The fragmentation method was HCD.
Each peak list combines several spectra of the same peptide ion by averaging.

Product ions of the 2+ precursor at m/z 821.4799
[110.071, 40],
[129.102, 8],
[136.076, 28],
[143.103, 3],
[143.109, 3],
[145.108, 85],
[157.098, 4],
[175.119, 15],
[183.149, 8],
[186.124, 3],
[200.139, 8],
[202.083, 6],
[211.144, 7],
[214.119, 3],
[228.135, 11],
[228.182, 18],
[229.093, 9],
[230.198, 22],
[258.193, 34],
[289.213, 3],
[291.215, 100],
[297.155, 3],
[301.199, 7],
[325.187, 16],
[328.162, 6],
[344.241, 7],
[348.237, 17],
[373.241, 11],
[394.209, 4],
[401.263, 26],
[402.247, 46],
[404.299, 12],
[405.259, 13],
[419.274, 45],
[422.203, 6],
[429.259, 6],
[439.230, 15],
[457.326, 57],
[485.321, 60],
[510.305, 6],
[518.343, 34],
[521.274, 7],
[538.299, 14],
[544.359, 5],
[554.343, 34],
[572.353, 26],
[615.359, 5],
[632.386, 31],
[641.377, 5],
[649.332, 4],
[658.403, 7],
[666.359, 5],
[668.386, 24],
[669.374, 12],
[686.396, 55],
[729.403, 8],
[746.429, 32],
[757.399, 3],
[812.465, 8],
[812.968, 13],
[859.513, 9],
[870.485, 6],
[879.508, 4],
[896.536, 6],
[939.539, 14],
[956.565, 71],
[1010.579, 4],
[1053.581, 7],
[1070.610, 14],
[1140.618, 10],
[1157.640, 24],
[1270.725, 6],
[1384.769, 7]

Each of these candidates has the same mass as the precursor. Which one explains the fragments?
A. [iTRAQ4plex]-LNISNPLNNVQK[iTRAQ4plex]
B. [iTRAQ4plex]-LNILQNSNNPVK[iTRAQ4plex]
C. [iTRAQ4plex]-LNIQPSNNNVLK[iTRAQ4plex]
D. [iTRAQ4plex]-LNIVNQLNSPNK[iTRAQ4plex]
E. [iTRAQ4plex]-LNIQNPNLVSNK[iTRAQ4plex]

Pick A, [iTRAQ4plex]-LNISNPLNNVQK[iTRAQ4plex]. Totals of matched b and y ions: 17 for A, 6 for B, 7 for C, 10 for D and 7 for E.

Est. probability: 99%
Peak identities: 291.215 -> y1 | 419.274 -> y2 | 518.343 -> y3 | 632.386 -> y4 | 746.429 -> y5 | 859.513 -> y6 | 956.565 -> y7 | 1070.610 -> y8 | 1157.640 -> y9 | 1270.725 -> y10 | 1384.769 -> y11 | 258.193 -> b1 | 485.321 -> b3 | 572.353 -> b4 | 686.396 -> b5 | 896.536 -> b7 | 1010.579 -> b8 | 401.263 -> y2-H2O | 402.247 -> y2-NH3 | 615.359 -> y4-NH3 | 729.403 -> y5-NH3 | 939.539 -> y7-NH3 | 1053.581 -> y8-NH3 | 1140.618 -> y9-NH3 | 554.343 -> b4-H2O | 668.386 -> b5-H2O | 669.374 -> b5-NH3 | 879.508 -> b7-NH3 | 230.198 -> a1 | 344.241 -> a2 | 457.326 -> a3 | 544.359 -> a4 | 658.403 -> a5 | 812.968 -> p-NH3²⁺ | 183.149 -> internal-PL-CO | 186.124 -> internal-NV-CO | 200.139 -> internal-NI-CO | 202.083 -> internal-SN | 211.144 -> internal-PL | 214.119 -> internal-NV | 228.135 -> internal-NI | 229.093 -> internal-NN | 325.187 -> internal-NPL | 328.162 -> internal-NNV | 439.230 -> internal-NPLN | 538.299 -> internal-PLNNV | 666.359 -> internal-PLNNVQ | 145.108 -> whole tag